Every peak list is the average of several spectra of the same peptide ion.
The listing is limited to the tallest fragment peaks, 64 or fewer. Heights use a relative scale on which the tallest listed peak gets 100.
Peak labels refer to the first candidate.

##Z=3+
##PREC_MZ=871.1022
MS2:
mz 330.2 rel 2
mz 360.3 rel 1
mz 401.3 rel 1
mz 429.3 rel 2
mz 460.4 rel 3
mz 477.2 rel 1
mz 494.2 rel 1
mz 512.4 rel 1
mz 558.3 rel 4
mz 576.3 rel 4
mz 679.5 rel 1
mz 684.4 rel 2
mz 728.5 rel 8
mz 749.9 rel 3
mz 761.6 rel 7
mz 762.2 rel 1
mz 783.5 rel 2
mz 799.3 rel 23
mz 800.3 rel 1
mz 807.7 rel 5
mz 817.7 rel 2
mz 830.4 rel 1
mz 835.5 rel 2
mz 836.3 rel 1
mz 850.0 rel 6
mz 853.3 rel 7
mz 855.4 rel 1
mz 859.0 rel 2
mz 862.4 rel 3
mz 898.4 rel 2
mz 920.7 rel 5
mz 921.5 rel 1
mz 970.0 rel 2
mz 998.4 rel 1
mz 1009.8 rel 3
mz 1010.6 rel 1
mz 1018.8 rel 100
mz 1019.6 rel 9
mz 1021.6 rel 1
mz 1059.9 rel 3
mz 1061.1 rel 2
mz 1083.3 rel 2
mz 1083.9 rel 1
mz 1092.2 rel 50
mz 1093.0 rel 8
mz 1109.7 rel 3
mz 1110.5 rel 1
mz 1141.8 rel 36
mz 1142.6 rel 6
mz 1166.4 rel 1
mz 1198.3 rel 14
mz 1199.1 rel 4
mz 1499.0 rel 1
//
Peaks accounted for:
- 460.4: y4
- 684.4: y6 +SH
- 783.5: y7 +V
- 749.9: y14++
- 807.7: y15++ +D
- 920.7: y17++ +LL
- 970.0: y18++ +V
- 1018.8: y19++ +P
- 1092.2: y20++ +M(+15.99)
- 1141.8: y21++ +V
- 761.6: y21+++
- 1198.3: y22++ +I
- 799.3: y22+++
- 330.2: b3 +SEI
- 429.3: b4 +V
- 576.3: b5 +M(+15.99)
- 1009.8: y19-H2O++
- 558.3: b5-H2O
Assignment: SEIVM(+15.99)PVLLDSTGNQIDVSHPSEK
Confidence in the match: 99%
Molecular formula: C111H183N29O41S | Share of listed intensity explained: 75% | Backbone bonds with an ion: 11 of 23 | Protein: Pyruvate carboxylase (pyr1, Q9UUE1) | Protein positions: 523-546 | Order not shown by the fragments: S1-E2, S11-D17, S19-H20, P21-K24

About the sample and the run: The sample was sourced from Schizosaccharomyces pombe. Precursors were fragmented using CID. Fragment tolerance: 0.5 m/z.